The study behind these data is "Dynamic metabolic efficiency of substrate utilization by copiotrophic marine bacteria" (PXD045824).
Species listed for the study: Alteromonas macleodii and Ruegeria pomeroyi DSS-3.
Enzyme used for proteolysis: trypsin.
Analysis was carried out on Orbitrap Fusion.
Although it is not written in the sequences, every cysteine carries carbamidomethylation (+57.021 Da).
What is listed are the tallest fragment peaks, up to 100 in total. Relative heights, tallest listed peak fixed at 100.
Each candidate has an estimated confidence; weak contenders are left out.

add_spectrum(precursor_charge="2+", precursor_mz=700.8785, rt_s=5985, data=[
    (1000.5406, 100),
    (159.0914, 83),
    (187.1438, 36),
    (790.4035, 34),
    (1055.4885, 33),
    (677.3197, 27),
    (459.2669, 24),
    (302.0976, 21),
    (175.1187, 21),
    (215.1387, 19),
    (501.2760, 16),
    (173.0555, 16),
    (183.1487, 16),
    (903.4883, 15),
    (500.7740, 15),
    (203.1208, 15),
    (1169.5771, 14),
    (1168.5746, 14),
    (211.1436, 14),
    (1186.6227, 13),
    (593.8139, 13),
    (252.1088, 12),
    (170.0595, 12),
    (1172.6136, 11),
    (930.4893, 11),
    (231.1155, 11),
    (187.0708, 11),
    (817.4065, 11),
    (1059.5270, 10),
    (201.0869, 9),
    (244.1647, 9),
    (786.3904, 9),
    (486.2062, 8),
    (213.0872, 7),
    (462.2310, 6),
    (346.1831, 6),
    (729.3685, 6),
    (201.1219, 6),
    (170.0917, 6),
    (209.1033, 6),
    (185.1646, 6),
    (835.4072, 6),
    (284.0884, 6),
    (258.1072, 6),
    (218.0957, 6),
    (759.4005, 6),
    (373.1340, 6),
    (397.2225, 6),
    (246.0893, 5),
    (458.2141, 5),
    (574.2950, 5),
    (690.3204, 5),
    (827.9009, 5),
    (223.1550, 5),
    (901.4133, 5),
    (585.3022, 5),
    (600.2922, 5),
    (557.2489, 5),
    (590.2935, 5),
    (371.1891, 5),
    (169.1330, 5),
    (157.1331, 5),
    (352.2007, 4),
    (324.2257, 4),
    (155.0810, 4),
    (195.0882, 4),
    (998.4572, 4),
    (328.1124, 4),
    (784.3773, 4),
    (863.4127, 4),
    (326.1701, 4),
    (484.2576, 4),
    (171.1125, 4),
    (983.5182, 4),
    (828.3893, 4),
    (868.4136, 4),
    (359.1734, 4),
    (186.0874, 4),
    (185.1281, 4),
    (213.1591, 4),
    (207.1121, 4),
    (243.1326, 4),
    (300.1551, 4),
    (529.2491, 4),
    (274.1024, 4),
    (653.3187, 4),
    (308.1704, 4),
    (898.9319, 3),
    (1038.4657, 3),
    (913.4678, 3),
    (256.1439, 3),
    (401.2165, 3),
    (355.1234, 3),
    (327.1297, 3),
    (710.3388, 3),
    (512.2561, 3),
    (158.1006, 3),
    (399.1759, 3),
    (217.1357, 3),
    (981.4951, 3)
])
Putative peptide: TIWPIISQSAER 99%
Molecular formula: C63H101N17O19; Theoretical neutral mass: 1399.7460 Da; Backbone bonds with an ion: 8 of 11; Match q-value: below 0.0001; Taxon: Ruegeria pomeroyi; Observed mass: 1399.742 Da; Residues the ladder does not order: T1-I2, S9-E11
Explained peaks: 159.0914 = immonium W | 175.1187 = y1 | 183.1487 = internal PI-CO | 187.1438 = a2 | 201.0869 = internal AE | 201.1219 = internal IS | 211.1436 = internal PI | 215.1387 = b2 | 324.2257 = internal PII | 397.2225 = internal IWP | 401.2165 = b3 | 462.2310 = y4 | 500.7740 = y9++ | 501.2760 = y9++ iso1 | 585.3022 = y10-NH3++ | 590.2935 = y5 | 593.8139 = y10++ | 677.3197 = y6 | 790.4035 = y7 | 903.4883 = y8 | 983.5182 = y9-NH3 | 1000.5406 = y9 | 1186.6227 = y10
Likely also present: DGEAASFGGHIGYNFDLGNR [z=3] - 173.0555 = b2 | 302.0976 = b3 | 346.1831 = y3 | 373.1340 = b4 | 459.2669 = y4 | 574.2950 = y5 | 835.4072 = y7 | 1055.4885 = y9 | 1168.5746 = y10